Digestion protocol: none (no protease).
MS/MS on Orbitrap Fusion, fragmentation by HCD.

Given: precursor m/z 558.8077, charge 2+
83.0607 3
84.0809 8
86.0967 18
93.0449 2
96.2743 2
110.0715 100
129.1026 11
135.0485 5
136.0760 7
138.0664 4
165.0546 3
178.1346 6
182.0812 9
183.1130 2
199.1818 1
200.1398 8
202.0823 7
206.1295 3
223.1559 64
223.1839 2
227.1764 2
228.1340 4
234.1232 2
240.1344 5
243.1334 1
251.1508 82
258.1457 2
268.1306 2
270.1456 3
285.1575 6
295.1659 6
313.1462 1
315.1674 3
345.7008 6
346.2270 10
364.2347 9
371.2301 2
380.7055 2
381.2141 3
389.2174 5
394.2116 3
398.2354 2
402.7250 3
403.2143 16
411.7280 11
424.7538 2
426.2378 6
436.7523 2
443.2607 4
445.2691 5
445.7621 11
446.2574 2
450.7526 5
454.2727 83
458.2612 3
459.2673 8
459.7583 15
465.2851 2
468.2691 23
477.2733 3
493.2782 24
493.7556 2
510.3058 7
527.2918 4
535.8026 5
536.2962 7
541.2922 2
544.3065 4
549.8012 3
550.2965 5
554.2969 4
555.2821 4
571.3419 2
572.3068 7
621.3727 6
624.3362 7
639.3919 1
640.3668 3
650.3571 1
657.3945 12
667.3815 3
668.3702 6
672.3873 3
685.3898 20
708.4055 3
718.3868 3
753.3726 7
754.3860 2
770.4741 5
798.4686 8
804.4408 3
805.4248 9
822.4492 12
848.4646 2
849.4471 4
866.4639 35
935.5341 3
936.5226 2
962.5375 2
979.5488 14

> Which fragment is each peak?
m/z 84.08: imm K-17
m/z 86.10: imm L/I
m/z 110.07: imm H
m/z 136.08: imm Y
m/z 182.08: y1
m/z 199.18: internal LL-28
m/z 200.14: internal NI-28
m/z 202.08: internal SN
m/z 223.16: a2
m/z 227.18: internal LL
m/z 228.13: internal NI
m/z 240.13: internal EK-18
m/z 243.13: internal LE
m/z 251.15: b2
m/z 258.15: internal EK
m/z 295.17: y2
m/z 315.17: internal SNI
m/z 345.70: b6-18(2+)
m/z 346.23: b3-18
m/z 364.23: b3
m/z 371.23: internal LEK
m/z 402.73: b7-18(2+)
m/z 403.21: b7-17(2+)
m/z 411.73: b7(2+)
m/z 443.26: internal KSNI
m/z 458.26: internal LEKS
m/z 459.27: b8-18(2+)
m/z 459.76: b8-17(2+)
m/z 465.29: a4
m/z 468.27: b8(2+)
m/z 493.28: b4
m/z 549.80: p-18(2+)
m/z 550.30: p-17(2+)
m/z 621.37: b5
m/z 624.34: y5
m/z 708.41: b6
m/z 753.37: y6
m/z 804.44: b7-18
m/z 805.42: b7-17
m/z 822.45: b7
m/z 866.46: y7
m/z 935.53: b8
m/z 979.55: y8

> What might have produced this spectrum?
HLLEKSNIY 0.99